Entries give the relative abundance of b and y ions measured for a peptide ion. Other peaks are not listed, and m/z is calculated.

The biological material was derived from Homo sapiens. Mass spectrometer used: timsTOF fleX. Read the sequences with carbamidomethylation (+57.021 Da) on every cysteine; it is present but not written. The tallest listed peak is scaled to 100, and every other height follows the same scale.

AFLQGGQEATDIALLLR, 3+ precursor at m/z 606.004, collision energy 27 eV
332.1969 : 26 = b3
401.2871 : 53 = y3
457.7871 : 26 = y8^2
460.2554 : 45 = b4
514.3712 : 100 = y4
517.2769 : 32 = b5
574.2984 : 50 = b6
585.4083 : 74 = y5
698.4923 : 37 = y6
702.3569 : 38 = b7
742.9070 : 50 = y14^2
813.5193 : 85 = y7
831.3995 : 46 = b8
902.4366 : 47 = b9
914.5670 : 39 = y8
985.6041 : 31 = y9
1003.4843 : 16 = b10
1114.6466 : 49 = y10
1118.5112 : 25 = b11
1231.5953 : 15 = b12
1302.6324 : 28 = b13

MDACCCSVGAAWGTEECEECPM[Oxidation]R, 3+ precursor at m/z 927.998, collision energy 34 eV
419.2071 : 10 = y3
563.7017 : 55 = y8^2
579.2378 : 39 = y4
678.7469 : 94 = y10^2
707.2576 : 80 = y11^2
708.2803 : 24 = y5
798.2037 : 39 = b6
800.2972 : 36 = y12^2
835.8158 : 100 = y13^2
837.3229 : 57 = y6
899.8451 : 68 = y15^2
1041.3257 : 33 = b9
1112.3628 : 9 = b10
1183.3999 : 21 = b11
1369.4792 : 34 = b12

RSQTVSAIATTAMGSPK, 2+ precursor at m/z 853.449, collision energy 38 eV
519.2595 : 33 = y5
572.3151 : 100 = b5
914.5054 : 74 = b9
1134.5824 : 42 = y12
1233.6508 : 56 = y13
1375.6998 : 42 = b14

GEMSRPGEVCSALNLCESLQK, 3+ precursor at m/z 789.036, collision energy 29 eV
388.2554 : 37 = y3
472.2187 : 48 = b9^2
475.2875 : 10 = y4
496.2475 : 64 = y8^2
552.2341 : 49 = b10^2
552.7896 : 83 = y9^2
595.7501 : 61 = b11^2
604.3301 : 28 = y5
631.2686 : 62 = b12^2
687.8107 : 70 = b13^2
711.8394 : 22 = y12^2
715.3192 : 41 = b7
744.8322 : 57 = b14^2
764.3607 : 56 = y6
801.3741 : 100 = b15^2
844.3618 : 30 = b8
877.4448 : 29 = y7
881.3895 : 55 = b16^2
902.9320 : 59 = y16^2
943.4302 : 7 = b9
989.4268 : 39 = b18^2
991.4877 : 40 = y8
1045.9689 : 45 = b19^2
1103.4608 : 7 = b10
1104.5718 : 9 = y9
1109.9982 : 20 = b20^2
1175.6089 : 46 = y10
1190.4929 : 44 = b11
1261.5300 : 53 = b12
1262.6409 : 17 = y11